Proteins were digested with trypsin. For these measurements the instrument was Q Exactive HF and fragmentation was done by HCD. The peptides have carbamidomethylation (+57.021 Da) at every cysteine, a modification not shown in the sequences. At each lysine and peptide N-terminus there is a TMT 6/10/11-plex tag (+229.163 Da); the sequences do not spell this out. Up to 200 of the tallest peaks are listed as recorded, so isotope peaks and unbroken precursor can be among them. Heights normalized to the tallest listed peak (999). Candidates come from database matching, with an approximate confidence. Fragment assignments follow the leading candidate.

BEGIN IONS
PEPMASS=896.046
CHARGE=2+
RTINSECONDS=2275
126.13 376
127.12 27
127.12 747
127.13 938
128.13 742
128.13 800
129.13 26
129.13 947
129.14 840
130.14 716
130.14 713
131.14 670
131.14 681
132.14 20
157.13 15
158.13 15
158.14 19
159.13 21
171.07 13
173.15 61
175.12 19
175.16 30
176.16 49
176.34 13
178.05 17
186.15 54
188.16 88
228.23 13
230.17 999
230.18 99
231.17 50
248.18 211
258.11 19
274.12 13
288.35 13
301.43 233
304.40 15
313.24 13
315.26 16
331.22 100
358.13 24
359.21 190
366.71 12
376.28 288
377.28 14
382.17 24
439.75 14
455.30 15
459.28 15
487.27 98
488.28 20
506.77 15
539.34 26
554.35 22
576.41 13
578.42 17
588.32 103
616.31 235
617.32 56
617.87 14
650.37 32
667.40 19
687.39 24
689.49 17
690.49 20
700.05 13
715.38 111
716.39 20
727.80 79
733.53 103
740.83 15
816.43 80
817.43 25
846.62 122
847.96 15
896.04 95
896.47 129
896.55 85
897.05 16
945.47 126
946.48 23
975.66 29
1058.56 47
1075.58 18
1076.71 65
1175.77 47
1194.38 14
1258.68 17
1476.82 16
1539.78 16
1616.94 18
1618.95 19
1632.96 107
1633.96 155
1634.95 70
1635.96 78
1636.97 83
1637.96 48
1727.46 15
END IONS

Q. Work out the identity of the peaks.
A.
376.28,y1+
733.53,y2+
846.62,y3+
975.66,y4+
1076.71,y5+
1175.77,y6+
359.21,b1+
487.27,b2+
616.31,b3+
715.38,b4+
816.43,b5+
945.47,b6+
1058.56,b7+
331.22,a1+
459.28,a2+
588.32,a3+
687.39,a4+
896.04,precursor++
230.17,cleaved tag
126.13,reporter
127.12,reporter
127.12,reporter
127.13,reporter
128.13,reporter
128.13,reporter
129.13,reporter
129.13,reporter
129.14,reporter
130.14,reporter
130.14,reporter
131.14,reporter
131.14,reporter
132.14,reporter M+1
231.17,cleaved tag M+1
377.28,y1+ M+1
488.28,b2+ M+1
617.32,b3+ M+1
716.39,b4+ M+1
817.43,b5+ M+1
896.55,precursor++ M+1
897.05,precursor++ M+2
946.48,b6+ M+1

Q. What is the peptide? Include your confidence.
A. EQEVTELKK (confident)

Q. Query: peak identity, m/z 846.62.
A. m/z 846.62: y3+, the last 3 residues (LKK), charge 1+.

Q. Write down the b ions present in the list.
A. b1, b2, b3, b4, b5, b6 and b7.

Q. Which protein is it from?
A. Myosin-14 (Myh14, Q6URW6), residues 1194 to 1202.

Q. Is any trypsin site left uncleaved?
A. 1: after K8.